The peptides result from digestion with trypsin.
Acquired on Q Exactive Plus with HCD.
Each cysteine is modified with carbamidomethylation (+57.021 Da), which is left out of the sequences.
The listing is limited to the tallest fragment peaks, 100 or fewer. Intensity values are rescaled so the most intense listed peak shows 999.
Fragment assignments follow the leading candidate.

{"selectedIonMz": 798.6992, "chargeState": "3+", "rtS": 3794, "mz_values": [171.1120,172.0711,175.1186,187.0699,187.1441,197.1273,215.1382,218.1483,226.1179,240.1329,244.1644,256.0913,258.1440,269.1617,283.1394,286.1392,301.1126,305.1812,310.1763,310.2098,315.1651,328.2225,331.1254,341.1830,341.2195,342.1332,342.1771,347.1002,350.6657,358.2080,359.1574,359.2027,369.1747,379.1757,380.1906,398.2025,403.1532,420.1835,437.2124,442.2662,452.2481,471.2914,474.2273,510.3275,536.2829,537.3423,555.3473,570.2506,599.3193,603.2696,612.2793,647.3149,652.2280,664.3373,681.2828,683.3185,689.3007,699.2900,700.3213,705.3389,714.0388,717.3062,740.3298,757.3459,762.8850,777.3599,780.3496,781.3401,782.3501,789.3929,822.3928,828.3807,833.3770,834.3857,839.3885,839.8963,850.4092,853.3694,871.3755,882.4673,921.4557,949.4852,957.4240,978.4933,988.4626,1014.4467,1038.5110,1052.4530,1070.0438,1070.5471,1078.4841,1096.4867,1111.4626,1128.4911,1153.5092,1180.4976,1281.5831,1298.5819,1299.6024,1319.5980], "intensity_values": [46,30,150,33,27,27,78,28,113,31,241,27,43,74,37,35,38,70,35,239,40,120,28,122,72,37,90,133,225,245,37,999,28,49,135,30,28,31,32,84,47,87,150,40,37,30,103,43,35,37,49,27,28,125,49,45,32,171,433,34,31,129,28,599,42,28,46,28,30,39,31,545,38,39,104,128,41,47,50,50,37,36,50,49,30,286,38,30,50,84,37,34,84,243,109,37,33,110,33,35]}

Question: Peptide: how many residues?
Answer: 25 amino acid residues.

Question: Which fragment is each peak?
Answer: 175.1186 is y(1), 359.2027 is y(3), 474.2273 is y(4), 603.2696 is y(5), 700.3213 is y(6), 350.6657 is y(6)^2, 757.3459 is y(7), 379.1757 is y(7)^2, 828.3807 is y(8), 957.4240 is y(9), 1014.4467 is y(10), 1128.4911 is y(11), 1298.5819 is y(13), 839.3885 is y(17)^2, 258.1440 is b(3), 315.1651 is b(4), 717.3062 is b(8), 871.3755 is b(10), 1096.4867 is b(12), 1153.5092 is b(13), 342.1771 is y(3)-NH3, 1111.4626 is y(11)-NH3, 612.2793 is y(12)-H2O^2, 782.3501 is y(16)-NH3^2, 240.1329 is b(3)-H2O, 398.2025 is b(5)-H2O, 570.2506 is b(7)-H2O, 699.2900 is b(8)-H2O, 853.3694 is b(10)-H2O, 1078.4841 is b(12)-H2O, 171.1120 is int GI, 172.0711 is int NG, 187.0699 is int GE, 226.1179 is int PQ, 283.1394 is int GPQ, 301.1126 is int NGE, 331.1254 is int GTGD, 380.1906 is int PGPQ, 437.2124 is int PGPQG, 839.8963 is y(17)^2+i

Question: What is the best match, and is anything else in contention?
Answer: SGIGTGDEPGPQGLNGEAGPEDPSR
Reliability: 0.99

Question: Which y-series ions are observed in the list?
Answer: y1, y3, y4, y5, y6, y7, y8, y9, y10, y11, y13 and y17.

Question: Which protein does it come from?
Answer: Protein phosphatase 1G (Ppm1g, Q61074), residues 173 to 197.